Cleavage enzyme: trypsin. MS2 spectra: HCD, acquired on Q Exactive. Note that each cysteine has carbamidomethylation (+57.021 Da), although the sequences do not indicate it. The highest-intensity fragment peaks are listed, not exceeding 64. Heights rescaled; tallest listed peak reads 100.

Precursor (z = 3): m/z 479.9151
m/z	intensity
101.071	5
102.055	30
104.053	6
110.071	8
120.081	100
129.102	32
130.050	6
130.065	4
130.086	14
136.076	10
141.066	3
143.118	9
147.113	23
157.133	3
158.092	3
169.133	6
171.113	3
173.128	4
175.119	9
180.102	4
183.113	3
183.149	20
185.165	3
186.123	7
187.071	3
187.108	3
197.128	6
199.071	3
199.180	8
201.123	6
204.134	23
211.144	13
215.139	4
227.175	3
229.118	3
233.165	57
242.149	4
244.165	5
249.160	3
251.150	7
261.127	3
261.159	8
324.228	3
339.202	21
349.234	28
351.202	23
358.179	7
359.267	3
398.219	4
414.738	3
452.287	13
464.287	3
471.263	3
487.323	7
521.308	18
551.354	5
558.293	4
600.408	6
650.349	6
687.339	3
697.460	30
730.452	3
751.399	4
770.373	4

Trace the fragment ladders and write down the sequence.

The 3+ precursor ion, m/z 479.9151, has neutral mass 1436.723 Da.

y ladder, starting at 19.018 for water plus a proton, read from the C-terminus:
y1 147.113: +128.095 = K
y2 204.134: +57.021 = G
y3 351.202: +147.068 = F
y4 464.287: +113.085 = L/I
y5 521.308: +57.021 = G
y6 650.349: +129.041 = E
y7 751.399: +101.050 = T
Gap from the last y ion to MH+: 686.33 = a gap, left open

We read the b series from the N-terminus, starting from a proton (1.007):
b2 211.144: +210.137 = maybe L/I + P; order not shown
b3 324.228: +113.084 = L/I
b4 471.263: +147.035 = M(+15.99)
b5 558.293: +87.030 = S
b6 687.339: +129.046 = E

The steps fix [210.137 Da]LM[+15.9949]SETEGLFGK, where a mass stands for residues that they leave open. Read L as L or I.

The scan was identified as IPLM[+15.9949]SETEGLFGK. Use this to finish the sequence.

IP weighs 210.137, for the gap of 210.137.
Peptide mass: 1436.722 Da (calculated).

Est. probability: 0.99
Assignments: 102.06: imm E, 104.05: imm M, 120.08: imm F, 129.10: y1-H2O, 130.09: y1-NH3, 143.12: internal-GL-CO, 147.11: y1, 171.11: internal-GL, 183.15: a2, 186.12: y2-H2O, 187.07: internal-EG, 187.11: y2-NH3, 204.13: y2, 211.14: b2, 261.13: internal-LM[+15.9949], 261.16: y5++, 324.23: b3, 351.20: y3, 358.18: internal-PLM[+15.9949], 464.29: y4, 471.26: b4, 521.31: y5, 558.29: b5, 650.35: y6, 687.34: b6, 751.40: y7, 770.37: b7-H2O